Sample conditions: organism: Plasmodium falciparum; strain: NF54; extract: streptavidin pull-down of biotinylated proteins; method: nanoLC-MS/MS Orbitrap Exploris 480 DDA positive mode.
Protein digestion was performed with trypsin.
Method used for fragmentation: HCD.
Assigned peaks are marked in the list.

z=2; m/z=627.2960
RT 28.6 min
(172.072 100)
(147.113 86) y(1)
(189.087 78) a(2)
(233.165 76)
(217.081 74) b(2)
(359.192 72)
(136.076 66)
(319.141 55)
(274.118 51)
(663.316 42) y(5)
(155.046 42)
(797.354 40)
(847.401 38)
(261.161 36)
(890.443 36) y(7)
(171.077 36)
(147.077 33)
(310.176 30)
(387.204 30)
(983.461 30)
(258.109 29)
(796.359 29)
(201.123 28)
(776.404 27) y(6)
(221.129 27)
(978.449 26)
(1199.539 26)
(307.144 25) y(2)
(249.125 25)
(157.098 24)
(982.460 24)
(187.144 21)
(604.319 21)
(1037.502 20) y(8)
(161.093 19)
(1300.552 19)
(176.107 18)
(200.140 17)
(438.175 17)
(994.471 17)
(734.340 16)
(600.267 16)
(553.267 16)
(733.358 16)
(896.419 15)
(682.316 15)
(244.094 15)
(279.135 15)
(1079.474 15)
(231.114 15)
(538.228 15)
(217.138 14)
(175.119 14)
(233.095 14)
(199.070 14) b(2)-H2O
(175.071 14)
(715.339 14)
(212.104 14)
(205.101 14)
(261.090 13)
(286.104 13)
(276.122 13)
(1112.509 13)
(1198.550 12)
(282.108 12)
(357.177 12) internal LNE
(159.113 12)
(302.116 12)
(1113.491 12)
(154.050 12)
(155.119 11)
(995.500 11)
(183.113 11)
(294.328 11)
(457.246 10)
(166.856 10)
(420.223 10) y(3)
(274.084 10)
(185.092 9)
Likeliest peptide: SEFNLNELC(+57.02)K [0.99]
Molecular formula: C53H84N14O19S
Intensity explained: 21%
Backbone bonds with an ion: 7 of 9
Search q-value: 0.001
Order not shown by the fragments: S1-E2, N6-E7
Probably co-isolated: GNFLFTSESVNEGHPDK, 3+, precursor 626.63. Ions: b(2) 172.072, b(3) 319.141, y(3) 359.192, y(6) 682.316, y(7) 796.359, b(8) 896.419, y(9) 982.460